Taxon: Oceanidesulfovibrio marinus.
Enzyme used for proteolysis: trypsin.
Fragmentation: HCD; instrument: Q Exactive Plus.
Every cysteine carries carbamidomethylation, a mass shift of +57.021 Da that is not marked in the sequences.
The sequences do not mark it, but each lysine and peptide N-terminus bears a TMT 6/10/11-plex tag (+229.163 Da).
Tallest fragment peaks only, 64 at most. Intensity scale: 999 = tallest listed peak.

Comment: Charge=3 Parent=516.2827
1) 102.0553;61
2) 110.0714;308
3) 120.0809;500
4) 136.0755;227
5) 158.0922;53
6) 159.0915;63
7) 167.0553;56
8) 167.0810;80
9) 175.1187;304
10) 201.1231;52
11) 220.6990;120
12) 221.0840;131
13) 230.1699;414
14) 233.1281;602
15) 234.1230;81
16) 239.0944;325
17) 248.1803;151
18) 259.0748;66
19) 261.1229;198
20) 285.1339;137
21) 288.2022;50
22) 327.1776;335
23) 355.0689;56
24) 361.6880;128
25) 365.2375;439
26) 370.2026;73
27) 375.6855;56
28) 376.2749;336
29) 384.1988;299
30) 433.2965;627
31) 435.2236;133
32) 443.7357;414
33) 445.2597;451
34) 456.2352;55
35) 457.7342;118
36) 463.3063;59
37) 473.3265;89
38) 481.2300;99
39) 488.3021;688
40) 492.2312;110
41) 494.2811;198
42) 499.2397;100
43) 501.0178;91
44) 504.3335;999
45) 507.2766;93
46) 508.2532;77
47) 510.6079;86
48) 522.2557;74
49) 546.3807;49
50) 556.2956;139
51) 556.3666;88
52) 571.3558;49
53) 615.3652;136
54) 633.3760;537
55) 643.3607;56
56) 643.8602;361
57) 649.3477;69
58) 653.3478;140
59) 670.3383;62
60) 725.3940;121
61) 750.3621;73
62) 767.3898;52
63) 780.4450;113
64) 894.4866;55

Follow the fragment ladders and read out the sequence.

Precursor m/z 516.2827 at 3+ works out to 1545.826 Da neutral mass.

Starting from water plus a proton (19.018), the y series reads from the C-terminus:
y1 376.2749: +357.2571 = K(+229.16)
y2 433.2965: +57.0216 = G
y3 504.3335: +71.0370 = A
y4 633.3760: +129.0425 = E
y5 780.4450: +147.0690 = F
y6 894.4866: +114.0416 = N
From the last y ion up to MH+: 652.35 = a stretch of undetermined residues

Series: b; read from: N-terminus; start: a proton (1.007):
b? 653.3478: +652.3405 = a stretch of undetermined residues
b? 767.3898: +114.0420 = N

Partial sequence: <652.3405>NFEAGK.

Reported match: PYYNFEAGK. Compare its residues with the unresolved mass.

652.3405 Da is [+229.1629]-PYY, whose residues add up to 652.342.
The whole peptide comes to 1545.823 Da, against 1545.826 measured.

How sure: very high
What each peak is: 102.0553 [immonium E], 120.0809 [immonium F], 136.0755 [immonium Y], 230.1699 [cleaved tag], 376.2749 [y_1], 433.2965 [y_2], 504.3335 [y_3], 510.6079 [parent-NH3+++], 615.3652 [y_4-H2O], 633.3760 [y_4], 653.3478 [b_3], 750.3621 [b_4-NH3], 767.3898 [b_4], 780.4450 [y_5], 894.4866 [y_6]